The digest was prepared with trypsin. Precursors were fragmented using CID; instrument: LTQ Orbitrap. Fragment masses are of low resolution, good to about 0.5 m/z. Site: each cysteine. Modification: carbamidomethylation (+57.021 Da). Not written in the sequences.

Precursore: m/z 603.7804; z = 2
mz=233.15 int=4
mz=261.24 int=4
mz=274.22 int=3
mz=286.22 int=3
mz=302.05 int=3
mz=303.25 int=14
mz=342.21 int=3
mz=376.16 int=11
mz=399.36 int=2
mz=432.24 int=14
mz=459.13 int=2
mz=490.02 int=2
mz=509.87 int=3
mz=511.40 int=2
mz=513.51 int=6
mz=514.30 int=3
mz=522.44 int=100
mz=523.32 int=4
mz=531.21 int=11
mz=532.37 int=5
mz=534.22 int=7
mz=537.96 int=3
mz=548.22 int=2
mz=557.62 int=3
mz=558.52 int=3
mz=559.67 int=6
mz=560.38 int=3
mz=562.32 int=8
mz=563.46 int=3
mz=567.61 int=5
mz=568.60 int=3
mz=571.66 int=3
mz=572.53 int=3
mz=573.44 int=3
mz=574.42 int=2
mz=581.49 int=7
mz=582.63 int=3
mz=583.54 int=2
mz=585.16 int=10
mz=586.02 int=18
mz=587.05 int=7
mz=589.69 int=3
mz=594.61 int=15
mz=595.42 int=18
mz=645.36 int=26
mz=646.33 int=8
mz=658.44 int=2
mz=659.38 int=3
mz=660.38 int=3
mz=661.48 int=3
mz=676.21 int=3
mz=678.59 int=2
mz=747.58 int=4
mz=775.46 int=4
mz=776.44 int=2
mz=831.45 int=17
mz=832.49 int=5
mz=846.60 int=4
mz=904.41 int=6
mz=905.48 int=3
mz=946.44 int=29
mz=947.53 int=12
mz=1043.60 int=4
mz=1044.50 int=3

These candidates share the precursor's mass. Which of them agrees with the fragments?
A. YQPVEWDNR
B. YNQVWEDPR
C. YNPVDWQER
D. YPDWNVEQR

Answer: D
How many b and y ions match? 2 for A, 2 for B, 6 for C and 14 for D.

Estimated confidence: 0.99
Assigned peaks:
303.25	y2
432.24	y3
531.21	y4
645.36	y5
831.45	y6
946.44	y7
1043.60	y8
522.44	y8^2+
261.24	b2
376.16	b3
562.32	b4
676.21	b5
775.46	b6
904.41	b7
286.22	y2-NH3
233.15	a2
534.22	a4
594.61	prec-H2O^2+
532.37	y4 isotope
563.46	b4 isotope
646.33	y5 isotope
776.44	b6 isotope
832.49	y6 isotope
905.48	b7 isotope
947.53	y7 isotope
1044.50	y8 isotope